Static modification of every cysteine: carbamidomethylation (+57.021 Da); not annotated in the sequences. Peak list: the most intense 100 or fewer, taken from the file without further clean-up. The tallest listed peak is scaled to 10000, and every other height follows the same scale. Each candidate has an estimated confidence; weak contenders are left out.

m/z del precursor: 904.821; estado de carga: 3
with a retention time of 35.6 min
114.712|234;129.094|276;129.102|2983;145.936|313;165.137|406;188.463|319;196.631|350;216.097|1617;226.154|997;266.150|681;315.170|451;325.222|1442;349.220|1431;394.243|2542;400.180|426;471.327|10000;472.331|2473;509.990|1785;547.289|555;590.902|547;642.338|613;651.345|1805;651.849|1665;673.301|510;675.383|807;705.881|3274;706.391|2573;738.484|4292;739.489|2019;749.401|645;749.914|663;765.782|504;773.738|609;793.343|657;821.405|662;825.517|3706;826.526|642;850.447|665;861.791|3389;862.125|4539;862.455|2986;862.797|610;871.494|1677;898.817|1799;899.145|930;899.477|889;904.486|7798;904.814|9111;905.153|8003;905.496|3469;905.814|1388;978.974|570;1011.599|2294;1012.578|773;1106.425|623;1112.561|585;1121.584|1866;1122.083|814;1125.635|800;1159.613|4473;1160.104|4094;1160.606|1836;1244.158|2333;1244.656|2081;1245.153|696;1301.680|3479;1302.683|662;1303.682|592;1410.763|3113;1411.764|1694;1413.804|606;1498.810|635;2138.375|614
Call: KPPAPPSPVQSQSPSTNWSPAVPVKK via the M+1 peak
Match confidence: 90%
Calculated monoisotopic mass: 2710.4442 Da
Explained intensity: 75%
Backbone bonds with an ion: 12 of 25
Observed mass: 2711.441 Da (M+1 peak)
Order not fixed by the main ion series: P3-A4, P5-S7, P8-V9, Q10-Q12, P14-T16, P20-V22, P23-K26
Annotated peaks: y1-H2O (129.10), int(QS) (216.10), b2 (226.15), int(PPA) (266.15), int(PVK) (325.22), b4 (394.24), int(SQSP) (400.18), y4 (471.33), y4 M+1 (472.33), int(PPAPPS) (547.29), b13-H2O²⁺ (642.34), b13²⁺ (651.35), b13²⁺ M+1 (651.85), b7 (675.38), y13²⁺ (705.88), y7 (738.48), y7 M+1 (739.49), y14²⁺ (749.40), y8 (825.52), y8 M+1 (826.53), y25³⁺ (861.79), y25³⁺ M+1 (862.13), y25³⁺ M+2 (862.46), y25³⁺ M+3 (862.80), b9 (871.49), precursor-NH3³⁺ (898.82), precursor-NH3³⁺ M+1 (899.15), precursor-NH3³⁺ M+2 (899.48), precursor³⁺ (904.49), precursor³⁺ M+1 (904.81), precursor³⁺ M+2 (905.15), b19-NH3²⁺ (978.97), y9 (1011.60), b22-NH3²⁺ (1112.56), y10 (1125.64), y22²⁺ (1159.61), b13 (1301.68), b13 M+1 (1302.68), b13 M+2 (1303.68), y13 (1410.76), y13 M+1 (1411.76)

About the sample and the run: Sample organism: Homo sapiens. Digest: trypsin. Peptides were fragmented with HCD.